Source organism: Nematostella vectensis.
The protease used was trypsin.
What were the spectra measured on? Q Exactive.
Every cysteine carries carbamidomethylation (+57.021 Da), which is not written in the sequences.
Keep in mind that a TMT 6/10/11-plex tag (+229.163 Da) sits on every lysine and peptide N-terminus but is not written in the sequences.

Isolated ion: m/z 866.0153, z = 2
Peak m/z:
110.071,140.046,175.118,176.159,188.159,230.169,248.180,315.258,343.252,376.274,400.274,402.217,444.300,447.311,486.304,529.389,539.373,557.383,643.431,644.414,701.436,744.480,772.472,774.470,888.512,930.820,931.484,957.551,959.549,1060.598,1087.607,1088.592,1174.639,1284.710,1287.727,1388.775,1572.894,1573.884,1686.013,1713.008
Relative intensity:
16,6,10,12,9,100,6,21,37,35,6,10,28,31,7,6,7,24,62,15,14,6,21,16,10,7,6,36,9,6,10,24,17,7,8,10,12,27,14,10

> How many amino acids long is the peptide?
A total of 13 residues.

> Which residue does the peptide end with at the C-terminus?
The residue is lysine (K).

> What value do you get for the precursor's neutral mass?
Computed: 1730.016 Da. Method: (m/z − 1.00728) × 2.

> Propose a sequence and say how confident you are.
LTLSGAANMPVAK
Assignment confidence: confident

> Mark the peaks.
230.169: tag ion
643.431: y4
343.252: b1
957.551: b8
376.274: y1
447.311: y2
444.300: b2
557.383: b3
1088.592: b9
315.258: a1
772.472: b6
1174.639: y10
774.470: y5
644.414: b4
701.436: b5
888.512: y6
1087.607: y9
1388.775: y12
959.549: y7
1287.727: y11
1284.710: b11
539.373: b3-H2O
1060.598: a9
744.480: a6
529.389: a3

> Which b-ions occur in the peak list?
b1, b2, b3, b4, b5, b6, b8, b9 and b11.